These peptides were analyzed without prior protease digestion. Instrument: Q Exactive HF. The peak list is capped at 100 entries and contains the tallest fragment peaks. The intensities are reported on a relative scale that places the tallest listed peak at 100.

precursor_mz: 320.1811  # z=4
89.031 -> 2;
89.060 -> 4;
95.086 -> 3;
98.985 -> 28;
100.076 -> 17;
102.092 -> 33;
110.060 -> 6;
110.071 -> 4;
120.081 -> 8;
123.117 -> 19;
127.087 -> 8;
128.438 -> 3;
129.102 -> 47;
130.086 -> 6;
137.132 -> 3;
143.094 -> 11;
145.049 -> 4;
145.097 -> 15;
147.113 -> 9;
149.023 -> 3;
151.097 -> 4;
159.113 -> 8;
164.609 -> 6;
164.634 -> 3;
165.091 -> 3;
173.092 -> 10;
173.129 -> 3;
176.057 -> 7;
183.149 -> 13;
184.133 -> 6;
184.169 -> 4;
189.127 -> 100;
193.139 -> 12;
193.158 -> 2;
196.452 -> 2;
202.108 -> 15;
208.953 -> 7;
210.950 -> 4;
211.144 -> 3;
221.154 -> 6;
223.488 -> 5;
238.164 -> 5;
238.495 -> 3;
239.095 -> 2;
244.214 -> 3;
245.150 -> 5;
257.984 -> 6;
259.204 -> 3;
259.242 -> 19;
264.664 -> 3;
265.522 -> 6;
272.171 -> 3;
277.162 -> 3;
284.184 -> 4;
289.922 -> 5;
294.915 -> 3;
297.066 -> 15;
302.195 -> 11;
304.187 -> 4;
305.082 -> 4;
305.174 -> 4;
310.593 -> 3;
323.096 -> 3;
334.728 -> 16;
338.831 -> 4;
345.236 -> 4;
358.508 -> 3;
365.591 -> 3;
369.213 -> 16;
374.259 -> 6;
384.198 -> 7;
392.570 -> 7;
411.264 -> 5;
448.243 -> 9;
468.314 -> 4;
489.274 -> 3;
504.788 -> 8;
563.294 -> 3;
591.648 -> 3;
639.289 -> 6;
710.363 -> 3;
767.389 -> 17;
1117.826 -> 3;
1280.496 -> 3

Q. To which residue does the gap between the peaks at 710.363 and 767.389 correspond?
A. The residue matching the gap of 57.026 is glycine (G), residue mass 57.021.

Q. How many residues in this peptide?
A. Length: 11 residues.

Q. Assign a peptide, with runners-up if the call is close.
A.
1. ATPLKGFMREK 0.99

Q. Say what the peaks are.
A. 120.081: immonium F, 129.102: y1-H2O, 130.086: y1-NH3, 145.097: a2, 147.113: y1, 173.092: b2, 277.162: y9^4+, 369.213: y9^3+, 384.198: y6^2+, 448.243: y7^2+, 504.788: y8^2+, 563.294: y4, 710.363: y5, 767.389: y6